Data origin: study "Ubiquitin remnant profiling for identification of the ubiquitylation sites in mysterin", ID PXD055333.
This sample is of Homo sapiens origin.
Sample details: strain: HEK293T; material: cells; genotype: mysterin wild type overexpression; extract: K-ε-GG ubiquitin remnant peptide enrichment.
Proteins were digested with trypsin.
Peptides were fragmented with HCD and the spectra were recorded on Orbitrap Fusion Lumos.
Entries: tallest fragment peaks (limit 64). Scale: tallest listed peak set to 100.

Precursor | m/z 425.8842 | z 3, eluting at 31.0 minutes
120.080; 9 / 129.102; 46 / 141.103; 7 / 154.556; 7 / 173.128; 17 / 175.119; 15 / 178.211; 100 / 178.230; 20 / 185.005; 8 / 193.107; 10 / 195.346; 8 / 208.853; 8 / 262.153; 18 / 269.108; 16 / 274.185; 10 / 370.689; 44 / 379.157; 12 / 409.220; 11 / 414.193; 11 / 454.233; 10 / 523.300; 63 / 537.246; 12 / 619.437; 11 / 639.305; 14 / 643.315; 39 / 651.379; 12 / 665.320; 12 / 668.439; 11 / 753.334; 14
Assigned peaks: y1 at 175.119 | y5++ at 262.153 | b2 at 269.108 | b3-H2O at 379.157 | y4-NH3 at 409.220 | y5 at 523.300 | b4 at 639.305
Likeliest peptide: HMQK[GG]NPPGPR
Conf.: highly likely
Modifications: a diglycine remnant of ubiquitin on K4
Elemental formula: C53H86N20O15S
Calculated mass: 1274.6302 Da
Error: +0.4 ppm
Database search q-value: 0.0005
Precursor neutral mass: 1274.631 Da